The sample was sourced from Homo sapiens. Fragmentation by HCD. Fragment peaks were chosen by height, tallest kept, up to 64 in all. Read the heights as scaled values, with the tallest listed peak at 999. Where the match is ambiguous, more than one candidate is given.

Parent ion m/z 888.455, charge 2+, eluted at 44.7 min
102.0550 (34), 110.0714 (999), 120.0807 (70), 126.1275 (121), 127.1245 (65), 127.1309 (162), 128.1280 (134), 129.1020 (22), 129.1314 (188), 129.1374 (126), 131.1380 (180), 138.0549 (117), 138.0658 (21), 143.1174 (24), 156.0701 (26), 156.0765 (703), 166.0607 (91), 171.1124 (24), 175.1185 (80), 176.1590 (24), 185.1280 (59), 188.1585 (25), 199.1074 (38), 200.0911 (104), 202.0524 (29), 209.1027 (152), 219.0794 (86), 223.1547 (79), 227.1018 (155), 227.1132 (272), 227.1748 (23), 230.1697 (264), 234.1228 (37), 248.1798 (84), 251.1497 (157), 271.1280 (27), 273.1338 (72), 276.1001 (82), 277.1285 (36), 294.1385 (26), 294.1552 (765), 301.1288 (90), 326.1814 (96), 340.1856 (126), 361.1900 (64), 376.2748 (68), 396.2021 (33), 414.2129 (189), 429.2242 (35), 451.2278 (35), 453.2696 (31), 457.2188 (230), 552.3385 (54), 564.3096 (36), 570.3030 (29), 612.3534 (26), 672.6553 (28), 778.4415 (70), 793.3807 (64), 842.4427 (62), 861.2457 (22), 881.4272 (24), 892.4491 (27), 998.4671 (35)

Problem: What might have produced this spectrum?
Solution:
* (carb)-IHYIGQNEPELLVAH | firm

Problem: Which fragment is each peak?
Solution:
102.06	imm. E
110.07	imm. H
129.10	a1
138.07	y1-H2O
143.12	internal IG-CO
156.08	y1
171.11	internal IG
199.11	internal EP-CO
209.10	y2-H2O
227.10	internal EP
227.11	y2
227.17	internal LL
273.13	internal HY-CO
294.16	b2
301.13	internal HY
326.18	y3
340.19	internal PEL
414.21	internal HYI
429.22	a3
453.27	internal PELL
457.22	b3
552.34	internal PELLV
570.30	b4
778.44	y7
998.47	b8